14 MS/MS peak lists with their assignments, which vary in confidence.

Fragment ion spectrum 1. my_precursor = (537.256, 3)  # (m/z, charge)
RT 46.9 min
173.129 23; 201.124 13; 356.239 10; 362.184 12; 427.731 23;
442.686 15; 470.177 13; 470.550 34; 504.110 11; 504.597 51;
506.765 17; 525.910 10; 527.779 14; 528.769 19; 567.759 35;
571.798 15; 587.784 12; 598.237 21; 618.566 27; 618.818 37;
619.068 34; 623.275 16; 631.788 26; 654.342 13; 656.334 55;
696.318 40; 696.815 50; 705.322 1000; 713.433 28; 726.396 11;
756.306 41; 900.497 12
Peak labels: y11²⁺ 705.32, y11-H3PO4²⁺ 656.33, precursor-H3PO4³⁺ 504.60, y11-NH3²⁺ 696.82, y6 756.31, y11-H2O²⁺ 696.32, y9²⁺ 567.76, y11³⁺ 470.55, y10²⁺ 631.79, b7²⁺ 427.73, a2 173.13, y4 598.24, b9²⁺ 506.77, y10-NH3²⁺ 623.28, y7²⁺ 442.69, b2 201.12, y3 470.18, b6 726.40
Potential peptides:
  SIFQHIQSAQS[+79.9663]QR: 0.95
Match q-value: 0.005

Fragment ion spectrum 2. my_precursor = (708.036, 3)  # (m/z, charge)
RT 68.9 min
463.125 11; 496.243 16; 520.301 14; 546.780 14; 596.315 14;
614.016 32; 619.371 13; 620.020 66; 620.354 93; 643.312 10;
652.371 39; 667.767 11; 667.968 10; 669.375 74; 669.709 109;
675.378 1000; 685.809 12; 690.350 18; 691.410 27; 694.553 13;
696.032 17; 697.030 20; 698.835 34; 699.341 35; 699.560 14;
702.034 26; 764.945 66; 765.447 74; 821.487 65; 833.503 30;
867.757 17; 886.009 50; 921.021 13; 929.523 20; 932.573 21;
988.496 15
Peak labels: precursor-H3PO4³⁺ 675.38, y16³⁺ M+1 620.35, y13²⁺ M+1 765.45, y13²⁺ 764.95, y16³⁺ 620.02, y14²⁺ 821.49, y15²⁺ 886.01, y17³⁺ 652.37, y7 833.50, y12²⁺ 691.41, precursor-H2O³⁺ 702.03, y8 932.57, y16²⁺ 929.52, b5-H3PO4 496.24, b17²⁺ 988.50, b10-H3PO4²⁺ 546.78, y4 520.30, b11-H3PO4²⁺ 596.32, y5 619.37, b4-H2O 463.13, b6-H3PO4 643.31
Potential peptides:
  S[+79.9663]PSELFAQHIVTIVHHVK: 0.95
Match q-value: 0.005

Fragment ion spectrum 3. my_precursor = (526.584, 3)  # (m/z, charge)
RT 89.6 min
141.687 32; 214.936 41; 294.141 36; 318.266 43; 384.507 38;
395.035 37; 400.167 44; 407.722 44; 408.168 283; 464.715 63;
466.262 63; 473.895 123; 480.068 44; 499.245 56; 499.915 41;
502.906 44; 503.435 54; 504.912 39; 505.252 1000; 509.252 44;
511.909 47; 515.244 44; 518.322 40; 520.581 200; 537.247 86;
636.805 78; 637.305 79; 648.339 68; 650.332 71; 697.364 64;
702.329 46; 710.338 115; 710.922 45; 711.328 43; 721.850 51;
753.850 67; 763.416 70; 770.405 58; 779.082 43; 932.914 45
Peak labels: precursor-CH4SO³⁺ 505.25, precursor-H2O³⁺ 520.58, y13³⁺ 473.90, y13²⁺ 710.34, y5 537.25, y12²⁺ M+1 637.31, y12²⁺ 636.81, y6 650.33, y7 763.42, y14²⁺ 753.85, y14-CH4SO²⁺ 721.85, y14³⁺ 502.91
Potential peptides:
  ASFSVLGDILGSAM[+15.9949]R with a calcium ion in place of two protons (+37.947 Da) (unlocalised): 0.40

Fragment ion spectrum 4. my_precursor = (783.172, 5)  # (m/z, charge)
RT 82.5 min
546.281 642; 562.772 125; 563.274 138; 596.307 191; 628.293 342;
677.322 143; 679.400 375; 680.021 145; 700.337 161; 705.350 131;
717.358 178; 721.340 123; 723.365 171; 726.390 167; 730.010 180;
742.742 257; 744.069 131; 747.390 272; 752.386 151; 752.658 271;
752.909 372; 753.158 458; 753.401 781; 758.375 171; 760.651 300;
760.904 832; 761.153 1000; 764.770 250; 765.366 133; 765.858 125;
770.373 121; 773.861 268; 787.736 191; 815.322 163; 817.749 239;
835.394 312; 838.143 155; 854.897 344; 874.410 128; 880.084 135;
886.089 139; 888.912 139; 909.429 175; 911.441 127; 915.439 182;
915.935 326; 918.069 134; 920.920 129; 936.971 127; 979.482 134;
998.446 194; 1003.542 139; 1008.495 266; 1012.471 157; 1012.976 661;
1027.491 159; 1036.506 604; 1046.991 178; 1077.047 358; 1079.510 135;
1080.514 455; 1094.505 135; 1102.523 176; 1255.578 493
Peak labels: y4 546.28, y20²⁺ 1036.51, b13 1255.58, y7 835.39, b7 596.31, y5 677.32, y18²⁺ 979.48, y16²⁺ 874.41, y14-H2O²⁺ 765.86
Potential peptides:
  VSAPPGSSAQQNMPPQMMGGPIQASAEVAQQGTMWQGR with an M+1 precursor: 0.60

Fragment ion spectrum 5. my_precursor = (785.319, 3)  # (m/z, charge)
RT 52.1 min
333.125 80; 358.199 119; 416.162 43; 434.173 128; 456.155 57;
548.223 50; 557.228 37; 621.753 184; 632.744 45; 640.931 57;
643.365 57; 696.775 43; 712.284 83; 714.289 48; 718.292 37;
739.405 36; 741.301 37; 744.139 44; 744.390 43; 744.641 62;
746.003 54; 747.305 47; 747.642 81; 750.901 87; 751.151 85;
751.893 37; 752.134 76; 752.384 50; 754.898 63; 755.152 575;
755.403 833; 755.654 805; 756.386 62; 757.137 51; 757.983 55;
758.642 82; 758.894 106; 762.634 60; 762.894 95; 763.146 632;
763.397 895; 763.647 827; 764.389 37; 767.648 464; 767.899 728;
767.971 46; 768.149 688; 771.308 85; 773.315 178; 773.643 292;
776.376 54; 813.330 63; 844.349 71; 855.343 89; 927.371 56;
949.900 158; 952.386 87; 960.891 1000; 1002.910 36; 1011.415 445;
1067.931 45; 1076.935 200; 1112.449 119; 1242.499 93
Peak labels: none made
Potential peptides: no peptide assigned

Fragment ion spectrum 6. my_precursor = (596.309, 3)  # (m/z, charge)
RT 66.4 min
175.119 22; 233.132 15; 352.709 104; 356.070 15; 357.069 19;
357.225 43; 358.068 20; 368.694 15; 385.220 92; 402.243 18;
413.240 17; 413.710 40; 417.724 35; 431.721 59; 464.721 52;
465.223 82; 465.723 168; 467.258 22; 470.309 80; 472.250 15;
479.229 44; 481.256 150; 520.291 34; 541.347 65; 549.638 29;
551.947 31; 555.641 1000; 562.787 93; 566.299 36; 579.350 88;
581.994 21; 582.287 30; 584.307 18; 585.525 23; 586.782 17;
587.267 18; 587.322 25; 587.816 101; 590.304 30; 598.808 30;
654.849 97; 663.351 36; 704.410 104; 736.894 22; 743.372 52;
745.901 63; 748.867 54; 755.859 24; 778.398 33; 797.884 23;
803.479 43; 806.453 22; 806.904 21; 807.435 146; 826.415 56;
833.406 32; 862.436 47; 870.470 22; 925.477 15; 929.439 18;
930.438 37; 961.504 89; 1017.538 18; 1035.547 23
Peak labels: none made
Potential peptides: unknown

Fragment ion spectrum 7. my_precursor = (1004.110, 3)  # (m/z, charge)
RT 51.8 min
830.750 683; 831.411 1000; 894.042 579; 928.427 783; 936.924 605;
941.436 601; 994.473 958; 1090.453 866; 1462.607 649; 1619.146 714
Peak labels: y8 831.41, y9 994.47, y18²⁺ 928.43, b14 1462.61
Potential peptides:
  SGVGSYQQNSM[+15.9949]GSYGPQGSQYGPQGGYPR: 0.60

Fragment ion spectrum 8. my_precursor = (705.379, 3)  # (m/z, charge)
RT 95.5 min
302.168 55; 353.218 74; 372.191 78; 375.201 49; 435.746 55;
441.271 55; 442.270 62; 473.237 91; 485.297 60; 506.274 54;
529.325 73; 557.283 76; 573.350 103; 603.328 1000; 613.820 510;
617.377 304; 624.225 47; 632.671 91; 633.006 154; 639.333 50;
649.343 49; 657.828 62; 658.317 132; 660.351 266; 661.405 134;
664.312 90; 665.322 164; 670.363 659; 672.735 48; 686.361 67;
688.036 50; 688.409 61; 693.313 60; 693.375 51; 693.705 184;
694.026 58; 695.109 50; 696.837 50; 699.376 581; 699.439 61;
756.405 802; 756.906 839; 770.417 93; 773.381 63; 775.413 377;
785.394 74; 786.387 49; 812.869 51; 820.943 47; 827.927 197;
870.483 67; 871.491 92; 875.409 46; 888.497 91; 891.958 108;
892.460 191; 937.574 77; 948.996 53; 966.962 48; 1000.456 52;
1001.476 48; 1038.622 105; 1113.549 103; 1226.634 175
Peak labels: y5 603.33, precursor-H2O³⁺ 699.38, y7 775.41, y15-H2O²⁺ 827.93, y16-NH3²⁺ 892.46, b11 1226.63, y16-H2O²⁺ 891.96, b10 1113.55, y14-H2O²⁺ 770.42, y8 888.50, y8-H2O 870.48, y6-H2O 686.36, b4 442.27, int(VDLI) 441.27, y5²⁺ 302.17, y8-H2O²⁺ 435.75, y4 506.27, y17-NH3²⁺ 949.00, b9 1000.46
Potential peptides:
  LSIQDNN[+0.9840]VDLILATPPFSR: 0.40
  LSIQDN[+0.9840]NVDLILATPPFSR: 0.40

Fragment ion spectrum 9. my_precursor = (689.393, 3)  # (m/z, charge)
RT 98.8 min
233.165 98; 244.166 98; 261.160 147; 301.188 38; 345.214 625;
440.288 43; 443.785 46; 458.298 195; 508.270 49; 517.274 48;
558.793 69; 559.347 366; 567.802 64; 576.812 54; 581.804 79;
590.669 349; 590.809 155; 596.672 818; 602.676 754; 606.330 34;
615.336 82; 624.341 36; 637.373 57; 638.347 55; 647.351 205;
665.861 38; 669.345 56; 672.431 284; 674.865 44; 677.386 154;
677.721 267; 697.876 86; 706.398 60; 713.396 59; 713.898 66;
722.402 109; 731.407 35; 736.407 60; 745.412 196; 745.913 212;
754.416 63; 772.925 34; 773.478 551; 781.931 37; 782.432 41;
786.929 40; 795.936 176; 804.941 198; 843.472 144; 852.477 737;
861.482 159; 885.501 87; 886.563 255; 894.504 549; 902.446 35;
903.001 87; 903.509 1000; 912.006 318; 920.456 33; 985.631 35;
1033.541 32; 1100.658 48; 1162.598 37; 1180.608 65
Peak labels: none made
Potential peptides: not identified

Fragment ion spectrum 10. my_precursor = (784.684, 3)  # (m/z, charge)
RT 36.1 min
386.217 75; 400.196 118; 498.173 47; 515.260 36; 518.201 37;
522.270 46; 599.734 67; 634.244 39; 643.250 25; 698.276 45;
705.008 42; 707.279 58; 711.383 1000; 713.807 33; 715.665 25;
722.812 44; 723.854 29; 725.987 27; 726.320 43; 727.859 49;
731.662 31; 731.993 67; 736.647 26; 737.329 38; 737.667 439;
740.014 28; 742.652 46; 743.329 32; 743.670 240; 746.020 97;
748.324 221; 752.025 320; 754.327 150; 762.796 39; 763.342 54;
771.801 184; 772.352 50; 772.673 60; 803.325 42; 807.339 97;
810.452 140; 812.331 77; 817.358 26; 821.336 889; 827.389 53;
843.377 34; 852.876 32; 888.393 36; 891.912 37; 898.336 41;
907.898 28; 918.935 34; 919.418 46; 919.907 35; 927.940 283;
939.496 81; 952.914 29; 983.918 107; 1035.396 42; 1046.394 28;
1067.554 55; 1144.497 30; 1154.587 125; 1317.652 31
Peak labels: y6 711.38, b14²⁺ 821.34, precursor-H3PO4³⁺ 752.03, y16²⁺ 927.94, b13²⁺ 771.80, y7 810.45, y10 1154.59, b4-H3PO4 400.20, b17²⁺ 983.92, y8 939.50, b14-H2O²⁺ 812.33, y3 386.22, b10²⁺ 599.73, b12²⁺ 707.28, y9 1067.55, y14-NH3²⁺ 827.39, b14-H3PO4²⁺ 772.35, y12²⁺ 727.86, b4 498.17, y16-NH3²⁺ 919.42, b12-H2O²⁺ 698.28, b13-H3PO4²⁺ 722.81, b9 1035.40, b8 898.34, b13-H2O²⁺ 762.80, b11-H2O²⁺ 634.24, b9²⁺ 518.20, y4 515.26, y16-H2O²⁺ 918.94, y11 1317.65, b11²⁺ 643.25
Potential peptides:
  SRSS[+79.9663]PSTDHYSQEVPVEPNR: 0.70
  S[+79.9663]RSSPSTDHYSQEVPVEPNR: 0.15
  SRS[+79.9663]SPSTDHYSQEVPVEPNR: 0.10

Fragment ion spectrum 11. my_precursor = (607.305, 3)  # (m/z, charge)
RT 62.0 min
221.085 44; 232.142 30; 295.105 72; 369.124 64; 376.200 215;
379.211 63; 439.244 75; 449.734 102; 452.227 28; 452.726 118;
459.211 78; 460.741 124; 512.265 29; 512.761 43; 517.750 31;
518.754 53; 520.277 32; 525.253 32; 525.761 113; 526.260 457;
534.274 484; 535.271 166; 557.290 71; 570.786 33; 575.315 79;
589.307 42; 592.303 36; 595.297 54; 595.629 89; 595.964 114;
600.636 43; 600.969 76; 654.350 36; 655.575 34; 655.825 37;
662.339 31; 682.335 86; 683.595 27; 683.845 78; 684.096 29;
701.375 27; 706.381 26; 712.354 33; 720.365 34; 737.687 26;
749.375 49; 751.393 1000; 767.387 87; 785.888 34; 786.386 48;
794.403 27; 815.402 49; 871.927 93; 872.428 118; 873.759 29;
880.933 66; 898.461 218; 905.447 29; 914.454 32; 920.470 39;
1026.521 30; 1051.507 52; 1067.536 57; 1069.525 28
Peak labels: y6 751.39, b10-H2O²⁺ 526.26, y7 898.46, y6²⁺ 376.20, b10²⁺ 535.27, b9-H2O²⁺ 452.73, y7²⁺ 449.73, b5 439.24, y3 379.21, b10-H2O 1051.51, b14-H2O²⁺ M+1 786.39, b14-H2O²⁺ 785.89, y9²⁺ 570.79, b13-H2O²⁺ 712.35, b7-H2O 662.34, y2 232.14, y8 1026.52, b10 1069.53
Potential peptides:
  RPAGGP[+15.9949]QNQFPFQFGR: 0.35

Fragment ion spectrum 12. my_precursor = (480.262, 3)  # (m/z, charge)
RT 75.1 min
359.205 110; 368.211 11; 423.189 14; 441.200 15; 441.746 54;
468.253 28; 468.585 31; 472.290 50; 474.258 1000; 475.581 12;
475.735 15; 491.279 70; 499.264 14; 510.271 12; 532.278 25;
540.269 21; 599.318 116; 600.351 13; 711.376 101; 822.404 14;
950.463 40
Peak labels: none made
Potential peptides: unknown

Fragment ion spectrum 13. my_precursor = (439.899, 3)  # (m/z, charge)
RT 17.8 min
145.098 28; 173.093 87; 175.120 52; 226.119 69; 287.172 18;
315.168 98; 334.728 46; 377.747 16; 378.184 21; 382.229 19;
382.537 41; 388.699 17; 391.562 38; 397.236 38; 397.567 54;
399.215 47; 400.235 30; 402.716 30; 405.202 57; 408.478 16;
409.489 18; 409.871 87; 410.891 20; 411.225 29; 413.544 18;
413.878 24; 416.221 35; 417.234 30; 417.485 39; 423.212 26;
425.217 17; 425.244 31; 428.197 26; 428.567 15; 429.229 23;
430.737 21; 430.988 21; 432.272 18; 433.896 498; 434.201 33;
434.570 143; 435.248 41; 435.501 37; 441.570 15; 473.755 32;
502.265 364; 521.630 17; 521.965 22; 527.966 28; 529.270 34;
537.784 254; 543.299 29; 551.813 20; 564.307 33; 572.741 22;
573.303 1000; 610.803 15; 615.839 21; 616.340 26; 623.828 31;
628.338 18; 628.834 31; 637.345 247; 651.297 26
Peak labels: y13²⁺ 573.30, precursor-H2O³⁺ 433.90, y11²⁺ 502.27, y12²⁺ 537.78, b4 315.17, b2 173.09, b3-H2O 226.12, y1 175.12, y13³⁺ 382.54, y14³⁺ 416.22, y12-NH3²⁺ 529.27, y10²⁺ 473.76, y14²⁺ 623.83, y8²⁺ 402.72, a2 145.10, a4 287.17, b6-H2O 425.22
Potential peptides:
  ATAAGAAGLAGGHHR: 0.99
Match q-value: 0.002

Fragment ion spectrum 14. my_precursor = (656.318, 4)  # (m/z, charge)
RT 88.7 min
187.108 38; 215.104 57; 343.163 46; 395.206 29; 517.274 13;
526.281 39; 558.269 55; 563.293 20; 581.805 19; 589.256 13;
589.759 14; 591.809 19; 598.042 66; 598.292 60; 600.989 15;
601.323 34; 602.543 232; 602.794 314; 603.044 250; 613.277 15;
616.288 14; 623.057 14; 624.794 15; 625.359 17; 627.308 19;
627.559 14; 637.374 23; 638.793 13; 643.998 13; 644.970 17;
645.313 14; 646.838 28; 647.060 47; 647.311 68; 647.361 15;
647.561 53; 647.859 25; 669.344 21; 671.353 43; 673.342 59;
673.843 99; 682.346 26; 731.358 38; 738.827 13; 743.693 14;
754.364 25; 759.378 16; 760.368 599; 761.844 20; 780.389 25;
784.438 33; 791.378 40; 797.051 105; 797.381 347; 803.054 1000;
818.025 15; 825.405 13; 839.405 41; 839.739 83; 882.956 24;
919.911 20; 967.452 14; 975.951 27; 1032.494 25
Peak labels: y19³⁺ 803.05, y18³⁺ 760.37, b19³⁺ 797.38, y19⁴⁺ M+1 602.79, y19⁴⁺ M+2 603.04, y19⁴⁺ 602.54, y10²⁺ M+1 673.84, y10²⁺ 673.34, b2 215.10, y4 558.27, b3 343.16, y5 671.35, y17³⁺ 731.36, a2 187.11, y14³⁺ M+1 601.32, y6 784.44, y3 395.21, b16²⁺ 975.95, y16³⁺ 682.35, y12²⁺ 780.39, b17²⁺ 1032.49, y13³⁺ 563.29, y20⁴⁺ 627.31, y9²⁺ 591.81, y14³⁺ 600.99, b15³⁺ 613.28, b10²⁺ M+1 589.76, y20⁴⁺ M+1 627.56, b11²⁺ 638.79, b10²⁺ 589.26, y15³⁺ 644.00
Potential peptides:
  DVQSM[+15.9949]DELKDVYNHFLLYYGR with an M+1 precursor: 0.99
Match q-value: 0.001

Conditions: Organism: Mus musculus. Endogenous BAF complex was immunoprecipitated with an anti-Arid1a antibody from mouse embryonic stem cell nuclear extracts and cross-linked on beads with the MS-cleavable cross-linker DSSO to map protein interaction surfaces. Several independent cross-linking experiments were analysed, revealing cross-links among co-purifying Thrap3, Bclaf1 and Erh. Sample conditions: strain: mouse embryonic stem cells; material: nuclear extract; treatment: DSSO cross-linking; extract: anti-ARID1A immunoprecipitation, high-pH reversed-phase fractionated. The digest was prepared with trypsin. Instrument: Orbitrap Fusion Lumos; fragmentation: CID.